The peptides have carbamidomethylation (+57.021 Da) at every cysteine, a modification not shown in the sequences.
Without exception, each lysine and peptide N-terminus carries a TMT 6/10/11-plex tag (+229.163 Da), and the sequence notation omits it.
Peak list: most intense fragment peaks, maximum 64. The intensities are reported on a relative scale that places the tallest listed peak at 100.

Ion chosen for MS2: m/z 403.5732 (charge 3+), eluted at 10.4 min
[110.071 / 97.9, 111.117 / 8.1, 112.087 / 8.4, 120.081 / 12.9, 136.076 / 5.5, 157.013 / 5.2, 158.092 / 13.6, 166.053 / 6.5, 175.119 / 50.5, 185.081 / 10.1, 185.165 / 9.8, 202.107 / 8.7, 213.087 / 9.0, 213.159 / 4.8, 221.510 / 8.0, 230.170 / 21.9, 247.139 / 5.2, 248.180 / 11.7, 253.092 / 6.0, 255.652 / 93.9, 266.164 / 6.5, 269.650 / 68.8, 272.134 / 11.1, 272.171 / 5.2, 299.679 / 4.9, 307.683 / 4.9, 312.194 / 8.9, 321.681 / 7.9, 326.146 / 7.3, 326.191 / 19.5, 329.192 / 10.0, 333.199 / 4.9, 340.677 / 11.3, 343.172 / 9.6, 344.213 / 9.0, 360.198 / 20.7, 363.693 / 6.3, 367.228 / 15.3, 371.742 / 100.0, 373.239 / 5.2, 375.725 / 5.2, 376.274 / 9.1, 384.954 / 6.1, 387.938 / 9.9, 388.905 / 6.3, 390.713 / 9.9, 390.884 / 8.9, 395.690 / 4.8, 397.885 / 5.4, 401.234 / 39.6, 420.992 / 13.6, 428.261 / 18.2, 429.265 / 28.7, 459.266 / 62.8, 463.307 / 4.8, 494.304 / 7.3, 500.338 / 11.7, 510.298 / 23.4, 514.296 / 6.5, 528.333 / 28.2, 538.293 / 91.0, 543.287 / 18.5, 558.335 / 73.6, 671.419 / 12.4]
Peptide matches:
  NGHIVVANR | 99%
Elemental formula: C49[13C]4H90N17[15N]O14
Theoretical neutral mass: 1207.6988 Da
Precursor mass error: -0.9 ppm
Bond coverage: 7 of 8
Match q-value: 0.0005
Measured neutral mass: 1207.698 Da
Residues the ladder does not order: A7-N8
Assigned peaks:
[110.071 / 97.9 (immonium H), 111.117 / 8.1 (?), 112.087 / 8.4 (immonium R-NH3), 120.081 / 12.9 (?), 136.076 / 5.5 (?), 157.013 / 5.2 (?), 158.092 / 13.6 (y1-NH3+), 166.053 / 6.5 (?), 175.119 / 50.5 (y1+), 185.081 / 10.1 (?), 185.165 / 9.8 (IV-CO internal), 202.107 / 8.7 (?), 213.087 / 9.0 (?), 213.159 / 4.8 (IV internal), 221.510 / 8.0 (?), 230.170 / 21.9 (whole tag), 247.139 / 5.2 (?), 248.180 / 11.7 (?), 253.092 / 6.0 (?), 255.652 / 93.9 (?), 266.164 / 6.5 (?), 269.650 / 68.8 (b3++), 272.134 / 11.1 (y2-NH3+), 272.171 / 5.2 (?), 299.679 / 4.9 (?), 307.683 / 4.9 (?), 312.194 / 8.9 (?), 321.681 / 7.9 (?), 326.146 / 7.3 (?), 326.191 / 19.5 (b4++), 329.192 / 10.0 (?), 333.199 / 4.9 (?), 340.677 / 11.3 (?), 343.172 / 9.6 (y3-NH3+), 344.213 / 9.0 (b1+), 360.198 / 20.7 (y3+), 363.693 / 6.3 (?), 367.228 / 15.3 (?), 371.742 / 100.0 (?), 373.239 / 5.2 (a2+), 375.725 / 5.2 (b5++), 376.274 / 9.1 (?), 384.954 / 6.1 (?), 387.938 / 9.9 (?), 388.905 / 6.3 (?), 390.713 / 9.9 (?), 390.884 / 8.9 (?), 395.690 / 4.8 (?), 397.885 / 5.4 (?), 401.234 / 39.6 (b2+), 420.992 / 13.6 (?), 428.261 / 18.2 (?), 429.265 / 28.7 (?), 459.266 / 62.8 (y4+), 463.307 / 4.8 (?), 494.304 / 7.3 (?), 500.338 / 11.7 (?), 510.298 / 23.4 (a3+), 514.296 / 6.5 (?), 528.333 / 28.2 (?), 538.293 / 91.0 (b3+), 543.287 / 18.5 (?), 558.335 / 73.6 (y5+), 671.419 / 12.4 (y6+)]

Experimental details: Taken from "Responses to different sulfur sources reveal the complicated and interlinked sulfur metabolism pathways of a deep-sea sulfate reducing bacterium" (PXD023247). Source organism: Oceanidesulfovibrio marinus. Conditions of this sample: run type: fraction series; strain: CS1; material: cells. Enzyme: trypsin. Acquisition: HCD on Q Exactive Plus.